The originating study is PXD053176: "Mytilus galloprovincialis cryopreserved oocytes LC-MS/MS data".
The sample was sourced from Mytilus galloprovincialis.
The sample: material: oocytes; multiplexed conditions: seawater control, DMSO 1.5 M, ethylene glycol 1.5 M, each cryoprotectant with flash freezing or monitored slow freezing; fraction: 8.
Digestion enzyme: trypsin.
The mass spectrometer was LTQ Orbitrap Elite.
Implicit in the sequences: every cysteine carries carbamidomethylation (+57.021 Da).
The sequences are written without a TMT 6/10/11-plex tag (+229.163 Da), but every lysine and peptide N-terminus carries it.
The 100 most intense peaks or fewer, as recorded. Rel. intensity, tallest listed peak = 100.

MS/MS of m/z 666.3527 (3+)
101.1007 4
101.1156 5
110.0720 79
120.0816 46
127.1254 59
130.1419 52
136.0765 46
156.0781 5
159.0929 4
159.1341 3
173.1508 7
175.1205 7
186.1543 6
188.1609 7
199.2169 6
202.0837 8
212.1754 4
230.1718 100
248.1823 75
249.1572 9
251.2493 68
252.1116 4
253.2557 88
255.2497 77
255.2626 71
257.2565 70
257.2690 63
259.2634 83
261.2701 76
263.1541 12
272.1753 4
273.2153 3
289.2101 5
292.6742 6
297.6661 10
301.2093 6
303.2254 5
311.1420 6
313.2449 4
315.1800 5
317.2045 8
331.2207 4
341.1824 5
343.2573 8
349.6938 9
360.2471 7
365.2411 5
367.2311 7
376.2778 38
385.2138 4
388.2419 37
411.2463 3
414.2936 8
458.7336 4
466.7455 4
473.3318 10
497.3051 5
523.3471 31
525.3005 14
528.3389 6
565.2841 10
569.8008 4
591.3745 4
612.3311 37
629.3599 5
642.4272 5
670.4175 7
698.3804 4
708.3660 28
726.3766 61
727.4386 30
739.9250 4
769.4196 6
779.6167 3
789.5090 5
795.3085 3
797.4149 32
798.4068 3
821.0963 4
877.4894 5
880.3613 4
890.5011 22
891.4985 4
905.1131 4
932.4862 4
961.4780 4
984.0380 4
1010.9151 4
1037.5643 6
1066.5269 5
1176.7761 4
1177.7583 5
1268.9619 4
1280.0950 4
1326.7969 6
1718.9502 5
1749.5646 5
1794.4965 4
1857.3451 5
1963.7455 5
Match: SAHSNAYFYGFFK (0.99)
Modifications: only the fixed ones; Formula: C91[13C]8H135N19[15N]2O23; Error: +5.7 ppm; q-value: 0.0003; From protein: CAAX prenyl protease (MGAL_10B018540, A0A8B6HNI8); Position in protein: 203-215; Precursor neutral mass: 1996.036 Da
Assignments: y1 376.2778, y2 523.3471, y3 670.4175, y4 727.4386, y5 890.5011, y6 1037.5643, b1 317.2045, b2 388.2419, b3 525.3005, b3 2+ 263.1541, b4 612.3311, b5 726.3766, b6 797.4149, b4-H2O 2+ 297.6661, b5-H2O 708.3660, a1 289.2101, a2 360.2471, a3 497.3051, a5 698.3804, a6 769.4196, H immonium 110.0720, F immonium 120.0816, Y immonium 136.0765, intact tag 230.1718, reporter ion 127.1254, reporter ion 130.1419, y5 iso1 891.4985